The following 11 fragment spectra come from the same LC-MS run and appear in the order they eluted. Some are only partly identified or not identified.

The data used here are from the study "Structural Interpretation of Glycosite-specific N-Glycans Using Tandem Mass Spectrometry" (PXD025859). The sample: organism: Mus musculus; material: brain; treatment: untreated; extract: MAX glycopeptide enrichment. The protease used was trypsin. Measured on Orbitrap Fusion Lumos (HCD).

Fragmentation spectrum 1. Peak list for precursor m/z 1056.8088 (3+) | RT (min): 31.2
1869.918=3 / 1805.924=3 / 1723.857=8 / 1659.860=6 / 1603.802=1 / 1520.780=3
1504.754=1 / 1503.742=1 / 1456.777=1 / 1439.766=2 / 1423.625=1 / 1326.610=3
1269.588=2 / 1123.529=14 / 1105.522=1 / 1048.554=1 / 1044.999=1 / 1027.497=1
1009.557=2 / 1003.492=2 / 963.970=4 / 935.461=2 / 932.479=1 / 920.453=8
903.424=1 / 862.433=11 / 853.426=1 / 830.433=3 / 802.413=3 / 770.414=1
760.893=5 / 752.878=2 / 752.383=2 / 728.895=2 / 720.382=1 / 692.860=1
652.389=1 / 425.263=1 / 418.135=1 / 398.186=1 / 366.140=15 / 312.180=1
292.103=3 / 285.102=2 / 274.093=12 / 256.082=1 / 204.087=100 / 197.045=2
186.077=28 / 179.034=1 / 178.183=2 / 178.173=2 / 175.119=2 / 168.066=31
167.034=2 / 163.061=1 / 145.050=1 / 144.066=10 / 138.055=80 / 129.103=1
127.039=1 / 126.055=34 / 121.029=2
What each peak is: ox HexNAc fragment (138.055) | ox HexNAc fragment (144.066) | ox HexNAc-2H2O (168.066) | y1 (175.119) | ox HexNAc-H2O (186.077) | ox HexNAc (204.087) | b2 (285.102) | y2 (312.180) | ox HexHexNAc (366.140) | b3 (398.186) | y3 (425.263) | y5 (652.389) | Y0^2 (760.893) | Y1^2 (862.433) | Y1+Fuc^2 (935.461) | Y2^2 (963.970) | y9 (1009.557) | Y3^2 (1044.999) | Y0 (1520.780) | Y1 (1723.857) | Y1+Fuc (1869.918)
Match: M(+15.99)HINGSNVQVLHR plus an N-glycan near 1648 Da; its composition is open
Match probability: 90%

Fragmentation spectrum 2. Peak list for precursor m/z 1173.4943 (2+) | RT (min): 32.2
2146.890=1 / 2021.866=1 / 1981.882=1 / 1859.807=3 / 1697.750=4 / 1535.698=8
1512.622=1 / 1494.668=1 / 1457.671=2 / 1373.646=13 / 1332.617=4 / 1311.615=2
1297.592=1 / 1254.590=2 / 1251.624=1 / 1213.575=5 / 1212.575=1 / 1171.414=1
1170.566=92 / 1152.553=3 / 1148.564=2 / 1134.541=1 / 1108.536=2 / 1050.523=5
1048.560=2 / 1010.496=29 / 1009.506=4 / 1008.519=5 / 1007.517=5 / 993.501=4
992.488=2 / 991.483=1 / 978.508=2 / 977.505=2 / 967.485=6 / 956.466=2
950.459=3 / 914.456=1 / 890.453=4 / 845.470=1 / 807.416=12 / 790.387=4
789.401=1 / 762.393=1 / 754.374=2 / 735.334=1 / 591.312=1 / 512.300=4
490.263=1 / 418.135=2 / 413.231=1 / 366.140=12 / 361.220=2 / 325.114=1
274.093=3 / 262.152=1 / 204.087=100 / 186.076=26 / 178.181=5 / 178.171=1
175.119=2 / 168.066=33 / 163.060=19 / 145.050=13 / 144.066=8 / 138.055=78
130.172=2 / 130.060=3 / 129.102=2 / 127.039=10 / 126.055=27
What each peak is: ox HexNAc fragment (138.055) | ox HexNAc fragment (144.066) | ox HexNAc-2H2O (168.066) | y1 (175.119) | ox HexNAc-H2O (186.076) | ox HexNAc (204.087) | y2 (262.152) | y3 (361.220) | ox HexHexNAc (366.140) | y4 (490.263) | y5 (591.312) | y6 (754.374) | Y0 (967.485) | Y1 (1170.566) | Y2 (1373.646) | Y3 (1535.698) | Y4 (1697.750) | Y5 (1859.807)
Match: VNYTEVSR, glycosylated (about 1378 Da of glycan, composition uncertain)
Match probability: 90%

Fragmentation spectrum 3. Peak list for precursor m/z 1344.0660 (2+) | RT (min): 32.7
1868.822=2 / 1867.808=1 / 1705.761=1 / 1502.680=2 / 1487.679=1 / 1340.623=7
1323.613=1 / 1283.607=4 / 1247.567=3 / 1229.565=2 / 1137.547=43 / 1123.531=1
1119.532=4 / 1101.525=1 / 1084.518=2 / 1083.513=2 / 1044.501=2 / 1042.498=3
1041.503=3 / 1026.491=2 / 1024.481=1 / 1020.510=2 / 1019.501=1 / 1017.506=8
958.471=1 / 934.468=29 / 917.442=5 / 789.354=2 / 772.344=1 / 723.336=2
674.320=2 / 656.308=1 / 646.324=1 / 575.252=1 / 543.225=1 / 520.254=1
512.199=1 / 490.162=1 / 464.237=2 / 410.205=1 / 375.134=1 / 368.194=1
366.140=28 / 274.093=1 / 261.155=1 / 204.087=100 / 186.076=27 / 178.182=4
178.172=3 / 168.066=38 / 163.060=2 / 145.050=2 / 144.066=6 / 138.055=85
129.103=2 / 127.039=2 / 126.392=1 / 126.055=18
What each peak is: y1-H2O (129.103) | ox HexNAc fragment (138.055) | ox HexNAc fragment (144.066) | ox HexNAc-2H2O (168.066) | ox HexNAc-H2O (186.076) | ox HexNAc (204.087) | y2 (261.155) | ox HexHexNAc (366.140) | VDC(+57.02) internal (375.134) | ox HexHexNAcFuc (512.199) | y4 (520.254) | b5 (575.252) | a6 (646.324) | b6-H2O (656.308) | b6 (674.320) | Y0 (934.468) | Y1 (1137.547) | Y1+Fuc (1283.607) | Y2 (1340.623) | Y3 (1502.680)
Match: LSVDC(+57.02)VNK, glycosylated (about 1753 Da of glycan, composition uncertain)
Match probability: 90%

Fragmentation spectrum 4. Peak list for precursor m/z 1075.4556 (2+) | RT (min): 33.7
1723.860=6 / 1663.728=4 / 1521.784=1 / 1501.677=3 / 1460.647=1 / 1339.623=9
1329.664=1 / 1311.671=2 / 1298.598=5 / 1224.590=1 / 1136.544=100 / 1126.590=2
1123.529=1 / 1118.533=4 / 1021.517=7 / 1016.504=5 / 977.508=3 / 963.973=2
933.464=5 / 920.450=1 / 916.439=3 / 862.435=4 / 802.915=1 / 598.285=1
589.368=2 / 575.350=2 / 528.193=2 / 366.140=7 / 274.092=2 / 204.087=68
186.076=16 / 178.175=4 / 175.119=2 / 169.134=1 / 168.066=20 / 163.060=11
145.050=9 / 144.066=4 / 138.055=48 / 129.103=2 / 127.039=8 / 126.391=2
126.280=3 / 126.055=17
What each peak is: ox HexNAc fragment (138.055) | ox HexNAc fragment (144.066) | ox HexNAc-2H2O (168.066) | y1 (175.119) | ox HexNAc-H2O (186.076) | ox HexNAc (204.087) | ox HexHexNAc (366.140) | ox Hex2HexNAc (528.193) | y5 (575.350) | Y0 (933.464) | Y1 (1136.544) | Y2 (1339.623) | Y3 (1501.677) | Y4 (1663.728)
Match: DNESLISR plus an N-glycan near 1216 Da; its composition is open
Match probability: 90%

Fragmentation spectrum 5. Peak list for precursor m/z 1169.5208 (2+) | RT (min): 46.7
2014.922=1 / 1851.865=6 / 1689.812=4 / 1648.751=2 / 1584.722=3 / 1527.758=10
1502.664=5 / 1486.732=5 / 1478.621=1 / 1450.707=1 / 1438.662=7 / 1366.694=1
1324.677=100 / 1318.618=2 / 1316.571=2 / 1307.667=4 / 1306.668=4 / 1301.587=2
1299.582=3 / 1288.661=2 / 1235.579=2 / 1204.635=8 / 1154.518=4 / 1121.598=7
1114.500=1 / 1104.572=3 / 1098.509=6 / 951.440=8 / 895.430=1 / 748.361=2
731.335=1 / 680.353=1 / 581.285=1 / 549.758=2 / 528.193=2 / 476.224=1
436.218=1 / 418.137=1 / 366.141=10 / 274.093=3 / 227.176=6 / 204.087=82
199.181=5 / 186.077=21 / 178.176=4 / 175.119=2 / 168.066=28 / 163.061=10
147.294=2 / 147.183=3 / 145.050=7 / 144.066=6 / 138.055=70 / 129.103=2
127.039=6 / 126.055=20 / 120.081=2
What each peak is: F immonium (120.081) | ox HexNAc fragment (138.055) | ox HexNAc fragment (144.066) | ox HexNAc-2H2O (168.066) | y1 (175.119) | ox HexNAc-H2O (186.077) | a2 (199.181) | ox HexNAc (204.087) | b2 (227.176) | ox HexHexNAc (366.141) | y4 (436.218) | ox Hex2HexNAc (528.193) | y7-NH3 (731.335) | y7 (748.361) | y8 (895.430) | Y0 (1121.598) | Y1 (1324.677) | Y2 (1527.758) | Y3 (1689.812) | Y4 (1851.865)
Match: LLFPTNSSSR plus an N-glycan near 1216 Da; its composition is open
Match probability: 90%

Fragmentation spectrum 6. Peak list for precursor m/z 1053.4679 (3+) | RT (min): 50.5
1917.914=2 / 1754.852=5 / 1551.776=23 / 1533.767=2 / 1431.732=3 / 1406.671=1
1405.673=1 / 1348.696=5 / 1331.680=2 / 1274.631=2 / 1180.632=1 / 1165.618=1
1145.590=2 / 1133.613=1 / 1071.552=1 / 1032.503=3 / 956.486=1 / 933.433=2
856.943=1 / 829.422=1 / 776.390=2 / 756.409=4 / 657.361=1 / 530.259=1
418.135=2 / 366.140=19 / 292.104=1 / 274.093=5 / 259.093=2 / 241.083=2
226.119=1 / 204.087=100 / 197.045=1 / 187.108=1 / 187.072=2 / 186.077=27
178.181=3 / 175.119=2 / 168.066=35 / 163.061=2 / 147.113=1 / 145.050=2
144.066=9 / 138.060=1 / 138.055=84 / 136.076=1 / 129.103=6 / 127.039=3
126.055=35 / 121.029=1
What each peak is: y1-H2O (129.103) | Y immonium (136.076) | ox HexNAc fragment (138.055) | ox HexNAc fragment (144.066) | y1 (147.113) | ox HexNAc-2H2O (168.066) | ox HexNAc-H2O (186.077) | ox HexNAc (204.087) | ox HexHexNAc (366.140) | y6 (756.409) | Y1^2 (776.390) | b7 (829.422) | b9 (1071.552) | y9 (1133.613) | Y0 (1348.696) | Y1 (1551.776) | Y2 (1754.852)
Match: TNYTLHVIEMK with an N-glycan of about 1810 Da, composition not settled
Match probability: 90%

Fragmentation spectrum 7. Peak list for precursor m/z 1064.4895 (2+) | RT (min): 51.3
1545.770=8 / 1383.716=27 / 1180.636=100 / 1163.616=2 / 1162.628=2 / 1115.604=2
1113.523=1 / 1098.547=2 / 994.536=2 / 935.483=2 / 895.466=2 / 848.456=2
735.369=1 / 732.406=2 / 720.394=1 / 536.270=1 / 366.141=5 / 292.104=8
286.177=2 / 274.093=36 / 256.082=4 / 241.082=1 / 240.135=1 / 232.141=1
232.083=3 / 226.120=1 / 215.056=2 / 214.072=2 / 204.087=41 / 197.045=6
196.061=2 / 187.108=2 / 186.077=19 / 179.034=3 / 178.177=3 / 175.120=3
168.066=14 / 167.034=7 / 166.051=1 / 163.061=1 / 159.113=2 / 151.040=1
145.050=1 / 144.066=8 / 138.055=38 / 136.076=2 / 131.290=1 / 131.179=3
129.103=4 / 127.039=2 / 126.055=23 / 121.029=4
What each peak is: Y immonium (136.076) | ox HexNAc fragment (138.055) | ox HexNAc fragment (144.066) | a2 (159.113) | ox HexNAc-2H2O (168.066) | y1 (175.120) | ox HexNAc-H2O (186.077) | b2 (187.108) | ox HexNAc (204.087) | y2 (232.141) | ox NeuAc-H2O (274.093) | b3 (286.177) | ox NeuAc (292.104) | ox HexHexNAc (366.141) | b5 (536.270) | y7 (732.406) | b7 (735.369) | b8 (848.456) | y8 (895.466) | y9 (994.536) | Y0 (1180.636) | Y1 (1383.716)
Match: SVVYSQAITGR with O-linked sugar of composition HexNAc1Hex1NeuAc2 (+947.323 Da); the site is not settled
Match probability: 90%

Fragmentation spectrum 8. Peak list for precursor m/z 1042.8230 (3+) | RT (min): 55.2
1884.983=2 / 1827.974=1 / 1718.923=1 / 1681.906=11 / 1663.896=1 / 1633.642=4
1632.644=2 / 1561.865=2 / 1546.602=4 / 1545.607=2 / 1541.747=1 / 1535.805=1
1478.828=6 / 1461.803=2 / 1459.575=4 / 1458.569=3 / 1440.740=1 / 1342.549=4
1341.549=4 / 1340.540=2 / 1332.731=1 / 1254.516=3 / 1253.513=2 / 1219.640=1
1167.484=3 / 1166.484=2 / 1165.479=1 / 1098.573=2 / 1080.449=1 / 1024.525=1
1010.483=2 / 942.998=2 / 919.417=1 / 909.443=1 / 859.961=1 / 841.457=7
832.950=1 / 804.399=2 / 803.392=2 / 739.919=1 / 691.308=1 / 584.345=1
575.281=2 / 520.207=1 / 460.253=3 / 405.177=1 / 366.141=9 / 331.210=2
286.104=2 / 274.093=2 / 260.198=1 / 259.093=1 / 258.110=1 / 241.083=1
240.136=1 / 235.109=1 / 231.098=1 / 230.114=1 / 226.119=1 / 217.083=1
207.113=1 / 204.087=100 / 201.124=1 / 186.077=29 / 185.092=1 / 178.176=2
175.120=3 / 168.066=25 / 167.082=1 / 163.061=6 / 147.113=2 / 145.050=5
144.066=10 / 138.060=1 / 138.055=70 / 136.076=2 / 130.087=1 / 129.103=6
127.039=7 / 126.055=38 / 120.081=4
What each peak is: y1-H2O (129.103) | y1-NH3 (130.087) | Y immonium (136.076) | ox HexNAc fragment (138.055) | ox HexNAc fragment (144.066) | y1 (147.113) | ox HexNAc-2H2O (168.066) | ox HexNAc-H2O (186.077) | ox HexNAc (204.087) | y2 (260.198) | ox HexHexNAc (366.141) | b5 (584.345) | Y0^2 (739.919) | Y1^2 (841.457) | Y2^2 (942.998) | b11 (1219.640) | b12 (1332.731) | Y0 (1478.828) | Y1 (1681.906) | Y1+Fuc (1827.974) | Y2 (1884.983)
Match: KLNLDGSN(+1647.61)YTLLK
Match probability: 90%
Matched intensity: 64%
Residues the ladder does not order: K1-D5, G6-L11

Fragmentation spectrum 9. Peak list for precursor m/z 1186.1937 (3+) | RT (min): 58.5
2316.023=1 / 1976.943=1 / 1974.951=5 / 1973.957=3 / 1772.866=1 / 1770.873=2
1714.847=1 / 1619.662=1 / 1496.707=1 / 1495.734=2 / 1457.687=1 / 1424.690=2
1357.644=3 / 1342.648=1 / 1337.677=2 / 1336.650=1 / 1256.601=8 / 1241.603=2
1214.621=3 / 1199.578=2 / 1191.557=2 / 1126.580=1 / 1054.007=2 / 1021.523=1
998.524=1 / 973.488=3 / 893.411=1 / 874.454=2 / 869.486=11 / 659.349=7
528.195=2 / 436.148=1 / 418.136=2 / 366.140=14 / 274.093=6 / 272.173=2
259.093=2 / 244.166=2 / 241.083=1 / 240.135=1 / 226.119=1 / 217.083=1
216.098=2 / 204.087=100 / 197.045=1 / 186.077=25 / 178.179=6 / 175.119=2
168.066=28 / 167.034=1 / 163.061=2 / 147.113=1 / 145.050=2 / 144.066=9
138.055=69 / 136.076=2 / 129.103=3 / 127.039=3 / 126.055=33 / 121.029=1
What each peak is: y1-H2O (129.103) | Y immonium (136.076) | ox HexNAc fragment (138.055) | ox HexNAc fragment (144.066) | y1 (147.113) | ox HexNAc-2H2O (168.066) | ox HexNAc-H2O (186.077) | ox HexNAc (204.087) | ox HexHexNAc (366.140) | ox Hex2HexNAc (528.195) | y8 (973.488) | b11-H2O (1021.523) | y11 (1256.601) | y12 (1357.644) | Y0 (1770.873) | Y1 (1973.957) | Y1+i (1974.951)
Match: ISNVTPADAGIYYC(+57.02)VK carrying about 1785 Da of N-glycan of unsettled composition, taking the precursor as the M+1 isotope peak
Match probability: 90%

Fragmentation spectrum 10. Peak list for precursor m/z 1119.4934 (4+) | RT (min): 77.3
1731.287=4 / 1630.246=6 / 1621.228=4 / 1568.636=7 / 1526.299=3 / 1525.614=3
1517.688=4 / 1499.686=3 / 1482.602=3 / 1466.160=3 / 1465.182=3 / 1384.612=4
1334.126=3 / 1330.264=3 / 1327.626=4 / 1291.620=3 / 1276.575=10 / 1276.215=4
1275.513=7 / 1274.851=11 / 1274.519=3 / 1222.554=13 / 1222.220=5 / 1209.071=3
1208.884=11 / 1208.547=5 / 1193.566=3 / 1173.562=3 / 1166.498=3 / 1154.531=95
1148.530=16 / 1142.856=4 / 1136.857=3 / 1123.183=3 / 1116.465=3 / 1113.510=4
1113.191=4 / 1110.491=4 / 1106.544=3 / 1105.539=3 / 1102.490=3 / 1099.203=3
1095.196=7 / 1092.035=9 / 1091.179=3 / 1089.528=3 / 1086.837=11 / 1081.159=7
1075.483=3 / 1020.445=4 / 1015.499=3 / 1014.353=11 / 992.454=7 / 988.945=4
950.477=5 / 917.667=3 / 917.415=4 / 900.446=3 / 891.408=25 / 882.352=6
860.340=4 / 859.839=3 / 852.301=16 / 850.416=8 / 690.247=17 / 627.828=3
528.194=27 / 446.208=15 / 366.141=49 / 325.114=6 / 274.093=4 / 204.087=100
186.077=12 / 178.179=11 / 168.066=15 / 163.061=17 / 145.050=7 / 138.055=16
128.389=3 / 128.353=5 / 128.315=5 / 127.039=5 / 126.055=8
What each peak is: no ion series assigned
Match: no reliable match

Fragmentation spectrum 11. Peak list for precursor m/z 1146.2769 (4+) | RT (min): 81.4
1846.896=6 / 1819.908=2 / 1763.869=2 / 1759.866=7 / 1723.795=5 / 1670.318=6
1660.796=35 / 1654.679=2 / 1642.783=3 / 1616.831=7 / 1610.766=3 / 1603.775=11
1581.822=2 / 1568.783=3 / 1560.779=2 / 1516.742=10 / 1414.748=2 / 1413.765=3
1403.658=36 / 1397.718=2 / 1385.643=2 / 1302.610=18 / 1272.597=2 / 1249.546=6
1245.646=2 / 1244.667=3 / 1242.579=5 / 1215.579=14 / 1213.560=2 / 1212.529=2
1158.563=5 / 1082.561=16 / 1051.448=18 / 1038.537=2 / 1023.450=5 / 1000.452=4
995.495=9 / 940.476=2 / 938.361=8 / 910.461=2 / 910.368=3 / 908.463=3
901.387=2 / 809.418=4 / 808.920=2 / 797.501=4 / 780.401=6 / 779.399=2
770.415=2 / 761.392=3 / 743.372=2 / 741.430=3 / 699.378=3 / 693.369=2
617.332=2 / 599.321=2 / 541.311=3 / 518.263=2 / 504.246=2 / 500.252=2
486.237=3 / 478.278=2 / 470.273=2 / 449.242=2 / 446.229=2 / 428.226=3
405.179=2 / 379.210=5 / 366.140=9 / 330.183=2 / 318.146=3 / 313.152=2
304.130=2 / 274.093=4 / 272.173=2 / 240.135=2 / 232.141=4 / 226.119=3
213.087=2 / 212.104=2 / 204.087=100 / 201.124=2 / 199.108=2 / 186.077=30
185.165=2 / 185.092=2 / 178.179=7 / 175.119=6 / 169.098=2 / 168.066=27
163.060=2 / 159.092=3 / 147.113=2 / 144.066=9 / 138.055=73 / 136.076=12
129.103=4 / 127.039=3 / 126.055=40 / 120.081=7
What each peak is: F immonium (120.081) | y1-H2O (129.103) | Y immonium (136.076) | ox HexNAc fragment (138.055) | ox HexNAc fragment (144.066) | y1 (147.113) | W immonium (159.092) | ox HexNAc-2H2O (168.066) | ox HexNAc-H2O (186.077) | PT internal (199.108) | VT internal (201.124) | ox HexNAc (204.087) | PN internal (212.104) | PNT internal (313.152) | ox HexHexNAc (366.140) | y4 (428.226) | y5 (541.311) | y7 (741.430) | a7 (910.368) | b7 (938.361) | a8 (1023.450) | b8 (1051.448) | b10 (1249.546) | y13 (1413.765) | Y0^2 (1568.783) | Y1^2 (1670.318) | b14 (1723.795)
Match: GFYC(+57.02)SWHLPTPTYIPNTFNVTVLHGSK plus an N-glycan near 1445 Da; its composition is open, taking the precursor as the M+1 isotope peak
Match probability: 90%